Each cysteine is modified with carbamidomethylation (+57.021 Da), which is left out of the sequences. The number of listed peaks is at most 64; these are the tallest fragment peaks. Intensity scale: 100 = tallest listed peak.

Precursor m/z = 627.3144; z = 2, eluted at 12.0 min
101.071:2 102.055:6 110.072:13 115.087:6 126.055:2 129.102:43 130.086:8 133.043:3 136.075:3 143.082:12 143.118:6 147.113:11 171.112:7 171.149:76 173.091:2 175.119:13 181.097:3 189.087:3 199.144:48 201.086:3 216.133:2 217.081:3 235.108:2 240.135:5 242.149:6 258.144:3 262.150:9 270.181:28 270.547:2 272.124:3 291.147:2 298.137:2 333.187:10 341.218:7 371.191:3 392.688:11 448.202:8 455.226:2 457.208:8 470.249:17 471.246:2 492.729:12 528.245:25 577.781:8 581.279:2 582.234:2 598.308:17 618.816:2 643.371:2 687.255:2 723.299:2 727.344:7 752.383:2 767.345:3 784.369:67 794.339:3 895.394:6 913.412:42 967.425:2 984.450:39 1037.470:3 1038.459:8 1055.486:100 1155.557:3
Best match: VVAAEGEQHASR [almost certain, 99%]
Explained intensity: 75%; Cleavages seen: 11 of 11; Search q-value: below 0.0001; Precursor neutral mass: 1252.614 Da
Ion assignments: 101.07 = imm(Q), 102.06 = imm(E), 110.07 = imm(H), 115.09 = internal AA-CO, 143.08 = internal AA, 143.12 = internal VA-CO, 171.11 = internal VA, 171.15 = a_2, 173.09 = internal AE-CO, 175.12 = y_1, 199.14 = b_2, 201.09 = internal AE, 242.15 = internal VAA, 262.15 = y_2, 270.18 = b_3, 272.12 = internal AAE, 333.19 = y_3, 341.22 = b_4, 371.19 = internal VAAE, 392.69 = y_7++, 448.20 = y_8-H2O++, 457.21 = y_8++, 470.25 = y_4, 492.73 = y_9++, 528.25 = y_10++, 577.78 = y_11++, 581.28 = y_5-NH3, 598.31 = y_5, 727.34 = y_6, 895.39 = y_8-H2O, 913.41 = y_8, 967.43 = y_9-NH3, 984.45 = y_9, 1037.47 = y_10-H2O, 1038.46 = y_10-NH3, 1055.49 = y_10

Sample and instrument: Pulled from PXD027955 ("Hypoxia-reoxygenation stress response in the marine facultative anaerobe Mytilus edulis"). The biological material was derived from Mytilus edulis. Recorded for this sample: material: digestive gland mitochondria; extract: phosphoprotein enrichment; treatment: hypoxia-reoxygenation (10 min anoxia, 15 min reoxygenation). Enzymatic digestion was performed using trypsin. Tandem mass spectra were obtained on Q Exactive.